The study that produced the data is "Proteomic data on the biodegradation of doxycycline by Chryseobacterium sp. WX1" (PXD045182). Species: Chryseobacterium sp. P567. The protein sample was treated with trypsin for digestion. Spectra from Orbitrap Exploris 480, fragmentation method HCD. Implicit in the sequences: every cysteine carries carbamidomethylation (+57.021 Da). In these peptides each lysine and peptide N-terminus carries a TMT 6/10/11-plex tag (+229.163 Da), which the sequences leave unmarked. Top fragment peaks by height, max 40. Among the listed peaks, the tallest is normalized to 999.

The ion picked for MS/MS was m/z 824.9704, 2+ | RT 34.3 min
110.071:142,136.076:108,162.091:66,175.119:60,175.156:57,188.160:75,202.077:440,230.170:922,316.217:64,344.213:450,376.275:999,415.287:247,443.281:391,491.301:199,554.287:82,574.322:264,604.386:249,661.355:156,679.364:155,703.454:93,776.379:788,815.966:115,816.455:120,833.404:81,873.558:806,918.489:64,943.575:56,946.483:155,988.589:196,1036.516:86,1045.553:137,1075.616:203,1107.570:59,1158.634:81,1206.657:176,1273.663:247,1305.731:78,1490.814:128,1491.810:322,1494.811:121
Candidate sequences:
#1 NVMSN(deam)GLVLDK - 99%
Modifications: deamidation on N5
Share of listed intensity explained: 79%
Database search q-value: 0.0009
Labelled peaks: y(1) 376.275, y(2) 491.301, y(3) 604.386, y(4) 703.454, y(6) 873.558, y(7) 988.589, y(8) 1075.616, y(9) 1206.657, y(10) 1305.731, b(1) 344.213, b(2) 443.281, b(3) 574.322, b(4) 661.355, b(5) 776.379, b(6) 833.404, b(7) 946.483, b(8) 1045.553, b(9) 1158.634, b(10) 1273.663, a(1) 316.217, a(2) 415.287, a(7) 918.489, precursor-18^2 815.966, precursor-17^2 816.455, intact tag 230.170